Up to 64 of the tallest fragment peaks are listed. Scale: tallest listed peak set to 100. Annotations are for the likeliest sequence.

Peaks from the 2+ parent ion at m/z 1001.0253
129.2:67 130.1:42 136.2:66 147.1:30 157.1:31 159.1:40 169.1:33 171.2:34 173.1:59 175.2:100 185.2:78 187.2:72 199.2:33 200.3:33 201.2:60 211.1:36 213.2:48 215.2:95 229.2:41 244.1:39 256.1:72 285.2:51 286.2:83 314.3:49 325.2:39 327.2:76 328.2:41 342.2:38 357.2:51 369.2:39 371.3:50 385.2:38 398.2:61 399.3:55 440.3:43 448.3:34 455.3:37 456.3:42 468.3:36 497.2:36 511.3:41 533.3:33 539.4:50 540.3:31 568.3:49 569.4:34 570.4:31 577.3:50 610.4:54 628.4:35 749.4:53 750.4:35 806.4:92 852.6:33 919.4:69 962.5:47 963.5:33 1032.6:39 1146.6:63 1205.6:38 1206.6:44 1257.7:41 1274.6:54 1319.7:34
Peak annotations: 175.2 y1+ +R, 448.3 y4+ +AMA, 577.3 y5+ +E, 749.4 y7+ +GD, 806.4 y8+ +G, 919.4 y9+ +L, 1032.6 y10+ +L, 1146.6 y11+ +N, 1274.6 y12+ +Q, 215.2 b2+ +TL, 314.3 b3+ +V, 385.2 b4+ +A, 628.4 b7+ +TAA, 157.1 y1-H2O+, 468.3 b5-H2O+, 539.4 b6-H2O+, 610.4 b7-H2O+, 187.2 a2+, 286.2 a3+
Peptide call: TLVATAAVQNLLGGDEAMAR
Assignment confidence: 99%
Mods: none; Formula: C84H145N25O29S; Theoretical neutral mass: 2000.0361 Da; Error: -0.0 ppm; Bond coverage: 13 of 19; Stretches of unproven order: T1-L2, T5-A7, G14-D15, A17-A19

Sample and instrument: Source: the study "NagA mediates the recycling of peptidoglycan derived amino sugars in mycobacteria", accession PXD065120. Sample species: Mycolicibacterium smegmatis. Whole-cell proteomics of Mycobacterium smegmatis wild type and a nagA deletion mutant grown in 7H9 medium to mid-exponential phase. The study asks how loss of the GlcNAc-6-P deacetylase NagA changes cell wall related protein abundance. Recorded for this sample: material: whole cells; medium: Middlebrook 7H9; time: mid-exponential phase (OD600 0.8); genotype: wild type. enzyme=trypsin. MS instrument: Orbitrap Fusion. Fragments were measured at unit resolution, so match them within 0.5 m/z.